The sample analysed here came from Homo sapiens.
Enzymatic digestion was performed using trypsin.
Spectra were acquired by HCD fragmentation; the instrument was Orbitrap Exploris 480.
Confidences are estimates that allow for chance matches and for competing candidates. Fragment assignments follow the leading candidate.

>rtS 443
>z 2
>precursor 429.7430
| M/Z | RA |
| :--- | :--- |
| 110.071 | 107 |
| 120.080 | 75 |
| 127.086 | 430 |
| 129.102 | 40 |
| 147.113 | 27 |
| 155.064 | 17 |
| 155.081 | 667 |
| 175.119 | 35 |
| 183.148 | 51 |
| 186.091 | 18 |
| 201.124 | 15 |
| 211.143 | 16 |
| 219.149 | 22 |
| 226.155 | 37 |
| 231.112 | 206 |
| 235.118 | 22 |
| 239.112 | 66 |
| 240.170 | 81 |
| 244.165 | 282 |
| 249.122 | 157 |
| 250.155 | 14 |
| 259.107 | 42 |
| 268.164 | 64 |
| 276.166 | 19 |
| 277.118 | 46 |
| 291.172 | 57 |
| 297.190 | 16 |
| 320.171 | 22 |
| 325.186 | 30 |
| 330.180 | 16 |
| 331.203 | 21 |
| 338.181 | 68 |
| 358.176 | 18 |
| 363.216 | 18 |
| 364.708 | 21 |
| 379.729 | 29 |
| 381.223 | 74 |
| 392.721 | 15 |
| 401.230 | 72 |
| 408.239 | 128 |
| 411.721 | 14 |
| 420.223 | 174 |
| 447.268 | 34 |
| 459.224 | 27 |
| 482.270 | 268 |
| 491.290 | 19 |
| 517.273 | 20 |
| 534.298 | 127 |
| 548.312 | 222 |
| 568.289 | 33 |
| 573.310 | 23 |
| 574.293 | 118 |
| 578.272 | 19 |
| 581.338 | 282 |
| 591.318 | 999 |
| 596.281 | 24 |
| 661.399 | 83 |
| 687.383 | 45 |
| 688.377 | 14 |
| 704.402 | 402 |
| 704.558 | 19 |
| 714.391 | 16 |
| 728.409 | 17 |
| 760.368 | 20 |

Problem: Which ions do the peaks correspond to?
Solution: 591.318 = y5, 155.081 = b2, 127.086 = a2, 704.402 = y6, 534.298 = y4, 574.293 = y5-NH3, 240.170 = a3, 401.230 = y7++, 268.164 = b3, 183.148 = PI-CO internal, 687.383 = y6-NH3, 175.119 = y1, 447.268 = y3, 325.186 = b4, 573.310 = y5-H2O, 517.273 = y4-NH3, 276.166 = y2, 297.190 = a4, 211.143 = PI internal, 392.721 = y7-NH3++, 250.155 = b3-H2O

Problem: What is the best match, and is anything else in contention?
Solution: {"GPIGSK[Carbamyl]TR": "very likely, 90%"}